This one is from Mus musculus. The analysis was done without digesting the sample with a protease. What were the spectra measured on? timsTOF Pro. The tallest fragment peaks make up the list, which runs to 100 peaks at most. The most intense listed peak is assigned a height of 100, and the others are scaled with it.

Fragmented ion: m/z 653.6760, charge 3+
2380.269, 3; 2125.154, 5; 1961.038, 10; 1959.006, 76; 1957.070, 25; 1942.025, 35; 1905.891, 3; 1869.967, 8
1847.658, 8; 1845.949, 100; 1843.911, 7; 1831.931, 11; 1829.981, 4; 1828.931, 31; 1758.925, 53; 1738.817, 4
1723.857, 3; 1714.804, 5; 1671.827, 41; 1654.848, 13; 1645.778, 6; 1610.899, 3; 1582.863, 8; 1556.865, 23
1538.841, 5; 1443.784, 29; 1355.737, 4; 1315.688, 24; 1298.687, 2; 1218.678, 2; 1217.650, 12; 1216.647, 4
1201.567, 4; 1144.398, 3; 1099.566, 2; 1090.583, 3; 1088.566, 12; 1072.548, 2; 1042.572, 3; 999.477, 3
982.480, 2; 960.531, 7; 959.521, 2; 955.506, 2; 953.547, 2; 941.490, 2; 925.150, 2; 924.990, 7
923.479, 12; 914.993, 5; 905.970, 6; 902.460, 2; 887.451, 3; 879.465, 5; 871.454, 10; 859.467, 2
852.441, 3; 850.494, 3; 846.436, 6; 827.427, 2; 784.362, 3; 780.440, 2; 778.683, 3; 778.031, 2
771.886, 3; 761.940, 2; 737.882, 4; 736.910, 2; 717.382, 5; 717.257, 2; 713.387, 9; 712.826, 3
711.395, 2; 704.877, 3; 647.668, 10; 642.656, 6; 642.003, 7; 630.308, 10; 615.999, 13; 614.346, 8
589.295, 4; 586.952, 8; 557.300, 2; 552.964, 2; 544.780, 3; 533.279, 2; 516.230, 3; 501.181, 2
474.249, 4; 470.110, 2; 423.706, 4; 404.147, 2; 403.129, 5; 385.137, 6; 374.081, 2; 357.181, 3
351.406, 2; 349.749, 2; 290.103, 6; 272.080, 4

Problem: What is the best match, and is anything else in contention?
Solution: {"(ac)-ASSDIQVKELEKRASGQA": "firm, 99%"}

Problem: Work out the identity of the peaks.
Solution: b4-H2O 385.137; b5 516.230; y10 2+ 544.780; b10 2+ 557.300; y6 589.295; parent-H2O 3+ 647.668; y13-H2O 2+ 713.387; y7 717.382; y8 846.436; b8 871.454; y17 2+ 923.479; y9 959.521; b9-H2O 982.480; y10 1088.566; y11 1216.647; y12-NH3 1298.687; y13 1443.784; y14-H2O 1538.841; y14 1556.865; y15-NH3 1654.848; b16-H2O 1723.857; y16 1758.925; y17-NH3 1828.931; y17 1845.949; b17 1869.967; parent 1959.006

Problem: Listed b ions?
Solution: b5, b8, b10 and b17.